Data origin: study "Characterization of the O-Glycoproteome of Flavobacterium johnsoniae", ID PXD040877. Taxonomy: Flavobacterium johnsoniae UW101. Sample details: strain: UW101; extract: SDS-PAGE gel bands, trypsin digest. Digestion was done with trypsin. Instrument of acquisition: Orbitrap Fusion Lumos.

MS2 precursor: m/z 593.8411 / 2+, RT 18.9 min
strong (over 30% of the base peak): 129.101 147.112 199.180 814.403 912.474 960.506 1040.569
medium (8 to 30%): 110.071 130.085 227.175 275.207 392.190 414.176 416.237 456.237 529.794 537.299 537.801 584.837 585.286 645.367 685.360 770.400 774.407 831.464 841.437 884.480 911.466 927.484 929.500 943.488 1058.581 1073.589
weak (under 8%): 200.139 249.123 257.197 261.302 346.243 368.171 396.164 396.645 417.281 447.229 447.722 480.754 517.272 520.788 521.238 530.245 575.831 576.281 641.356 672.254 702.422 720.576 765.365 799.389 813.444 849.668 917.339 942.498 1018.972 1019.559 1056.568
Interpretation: ILEEREAAKK
Confidence: confident
Other possibilities: n/a
Modified residues: none | Intensity explained: 67% | Order not fixed by the main ion series: none
Assignments: [(129.101, "y1-H2O"), (130.085, "y1-NH3"), (147.112, "y1"), (199.180, "a2"), (200.139, "int AK"), (227.175, "b2"), (257.197, "y2-H2O"), (275.207, "y2"), (346.243, "y3"), (416.237, "y7++"), (417.281, "y4"), (480.754, "y8++"), (520.788, "b9++"), (537.299, "y9++"), (537.801, "y9++ iso1"), (584.837, "precursor-H2O++"), (641.356, "b5"), (702.422, "y6"), (770.400, "b6"), (813.444, "a7"), (831.464, "y7"), (841.437, "b7"), (884.480, "a8"), (912.474, "b8"), (942.498, "y8-H2O"), (943.488, "y8-NH3"), (960.506, "y8"), (1040.569, "b9"), (1056.568, "y9-NH3"), (1073.589, "y9")]
Further peaks fit a co-eluting peptide: EFHEENVRK (2+, m/z 594.29): b3 414.176, y5 645.367, b5 672.254, y6 774.407, y7 911.466